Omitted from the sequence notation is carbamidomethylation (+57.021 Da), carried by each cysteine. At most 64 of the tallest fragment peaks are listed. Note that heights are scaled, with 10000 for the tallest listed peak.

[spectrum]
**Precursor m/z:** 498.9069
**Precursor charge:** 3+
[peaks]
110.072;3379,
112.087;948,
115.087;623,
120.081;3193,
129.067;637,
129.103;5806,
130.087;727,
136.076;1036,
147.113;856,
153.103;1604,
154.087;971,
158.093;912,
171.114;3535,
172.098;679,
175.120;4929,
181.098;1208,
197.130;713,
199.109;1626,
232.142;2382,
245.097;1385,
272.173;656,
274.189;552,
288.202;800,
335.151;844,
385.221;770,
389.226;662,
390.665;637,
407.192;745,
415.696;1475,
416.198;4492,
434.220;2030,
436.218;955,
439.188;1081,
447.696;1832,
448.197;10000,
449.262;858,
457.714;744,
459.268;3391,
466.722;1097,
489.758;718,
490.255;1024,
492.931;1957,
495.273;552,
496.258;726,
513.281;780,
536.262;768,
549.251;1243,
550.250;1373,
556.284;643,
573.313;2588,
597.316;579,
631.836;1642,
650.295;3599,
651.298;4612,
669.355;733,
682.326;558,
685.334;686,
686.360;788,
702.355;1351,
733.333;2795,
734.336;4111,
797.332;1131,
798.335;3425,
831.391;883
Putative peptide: KLM[+15.9949]M[+15.9949]EQENGNLR (firm)
Calculated monoisotopic mass: 1493.6966 Da
Precursor mass error: +1.5 ppm
Explained intensity: 17%
Cleavages seen: 7 of 11
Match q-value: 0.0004
Source protein: Collagen alpha-1(XVII) chain (COL17A1, Q9UMD9)
Location: 555-566
Taxon: Homo sapiens
Order not shown by the fragments: K1-M3, E5-Q6, G9-N10
Peak labels:
  112.09 immonium R-NH3
  158.09 y1-NH3
  175.12 y1
  288.20 y2
  385.22 y3-NH3
  389.23 b3
  407.19 y7-NH3++
  459.27 y4
  536.26 b4
  556.28 y5-NH3
  573.31 y5
  685.33 y6-NH3
  702.36 y6

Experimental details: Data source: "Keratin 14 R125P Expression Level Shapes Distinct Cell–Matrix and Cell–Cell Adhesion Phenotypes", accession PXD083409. This sample is of Homo sapiens origin. Sample details: material: integrin adhesion complexes from keratinocytes; time: 72 h culture; extract: DTBP-crosslinked integrin adhesion complex isolation, in-gel trypsin digestion. Proteolytic enzyme: trypsin. The experiment used Q Exactive HF as its mass spectrometer.